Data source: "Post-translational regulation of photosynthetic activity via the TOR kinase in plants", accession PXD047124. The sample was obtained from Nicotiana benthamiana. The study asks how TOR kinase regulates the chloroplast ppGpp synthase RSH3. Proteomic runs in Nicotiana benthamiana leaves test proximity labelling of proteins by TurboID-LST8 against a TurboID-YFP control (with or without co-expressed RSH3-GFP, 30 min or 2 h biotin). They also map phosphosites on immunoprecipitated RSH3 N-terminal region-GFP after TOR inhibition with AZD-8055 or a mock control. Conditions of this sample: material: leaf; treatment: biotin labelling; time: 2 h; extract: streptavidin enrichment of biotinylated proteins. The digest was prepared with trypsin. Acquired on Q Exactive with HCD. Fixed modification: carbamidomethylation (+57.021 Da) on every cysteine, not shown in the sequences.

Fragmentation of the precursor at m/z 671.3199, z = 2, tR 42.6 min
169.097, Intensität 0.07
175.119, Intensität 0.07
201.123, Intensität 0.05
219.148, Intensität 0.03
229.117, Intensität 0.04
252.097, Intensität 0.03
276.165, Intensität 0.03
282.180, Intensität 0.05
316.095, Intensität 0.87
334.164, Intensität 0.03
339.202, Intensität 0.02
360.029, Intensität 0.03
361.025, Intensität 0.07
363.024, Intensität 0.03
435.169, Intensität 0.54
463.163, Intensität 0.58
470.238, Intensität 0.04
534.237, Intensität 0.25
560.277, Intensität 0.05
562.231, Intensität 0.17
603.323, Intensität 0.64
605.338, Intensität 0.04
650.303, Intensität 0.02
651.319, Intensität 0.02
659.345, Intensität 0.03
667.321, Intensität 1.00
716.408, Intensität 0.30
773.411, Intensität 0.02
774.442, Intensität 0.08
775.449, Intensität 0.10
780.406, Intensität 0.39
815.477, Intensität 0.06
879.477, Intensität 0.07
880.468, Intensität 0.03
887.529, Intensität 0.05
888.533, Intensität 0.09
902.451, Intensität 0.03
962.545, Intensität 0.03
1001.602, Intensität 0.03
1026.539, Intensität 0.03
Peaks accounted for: y1 = 175.119 | y2 = 276.165 | y5 = 667.321 | y5^2+ = 334.164 | y6 = 780.406 | y7 = 879.477 | y8 = 1026.539 | b3 = 316.095 | b4 = 463.163 | b5 = 562.231 | y5-64 = 603.323 | y6-64 = 716.408 | y7-64 = 815.477 | y8-64 = 962.545 | b3-64 = 252.097 | a4 = 435.169 | a5 = 534.237
Leading candidate: [Gln->pyro-Glu]-QGM[Oxidation]FVIPFM[Oxidation]TR
Est. probability: 0.99
Elemental formula: C61H92N14O16S2
Theoretical neutral mass: 1340.6257 Da
Precursor mass error: -0.3 ppm
Intensity explained: 84%
Bonds covered: 6 of 10
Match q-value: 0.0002
From protein: Photosystem II CP47 reaction center protein (psbB, Q3C1K3)
Observed mass: 1340.625 Da
Order taken from the database: Q1-M3, P7-M9